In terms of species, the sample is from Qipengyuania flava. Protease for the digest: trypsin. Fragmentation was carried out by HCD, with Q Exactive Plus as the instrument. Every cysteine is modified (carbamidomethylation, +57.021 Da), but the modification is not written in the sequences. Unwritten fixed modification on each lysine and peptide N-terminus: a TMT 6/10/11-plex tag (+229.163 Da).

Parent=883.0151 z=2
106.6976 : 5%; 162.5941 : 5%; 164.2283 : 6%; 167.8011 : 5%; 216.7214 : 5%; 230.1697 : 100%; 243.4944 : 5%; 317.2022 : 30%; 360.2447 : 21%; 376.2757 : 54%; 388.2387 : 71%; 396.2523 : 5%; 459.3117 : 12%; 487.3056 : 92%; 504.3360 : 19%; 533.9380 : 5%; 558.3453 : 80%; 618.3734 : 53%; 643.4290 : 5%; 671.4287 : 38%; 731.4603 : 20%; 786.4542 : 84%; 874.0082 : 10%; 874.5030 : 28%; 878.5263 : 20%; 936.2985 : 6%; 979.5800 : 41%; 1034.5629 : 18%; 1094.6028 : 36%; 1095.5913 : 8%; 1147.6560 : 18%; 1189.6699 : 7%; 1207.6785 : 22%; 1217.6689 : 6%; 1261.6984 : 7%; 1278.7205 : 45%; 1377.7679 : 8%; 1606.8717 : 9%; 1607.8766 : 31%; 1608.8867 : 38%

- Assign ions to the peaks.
  tag ion at 230.1697; b1 at 317.2022; a2 at 360.2447; y1 at 376.2757; b2 at 388.2387; a3 at 459.3117; b3 at 487.3056; y2 at 504.3360; b4 at 558.3453; y3 at 618.3734; a5 at 643.4290; b5 at 671.4287; y4 at 731.4603; b6 at 786.4542; p-H2O^2 at 874.0082; p-NH3^2 at 874.5030; y5 at 878.5263; y6 at 979.5800; b8 at 1034.5629; y7 at 1094.6028; b9 at 1147.6560; y8-H2O at 1189.6699; y8 at 1207.6785; b10 at 1261.6984; y9 at 1278.7205

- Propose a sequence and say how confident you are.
  - SAVAIDTFINQK | 99%

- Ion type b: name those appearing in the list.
  b1, b2, b3, b4, b5, b6, b8, b9 and b10.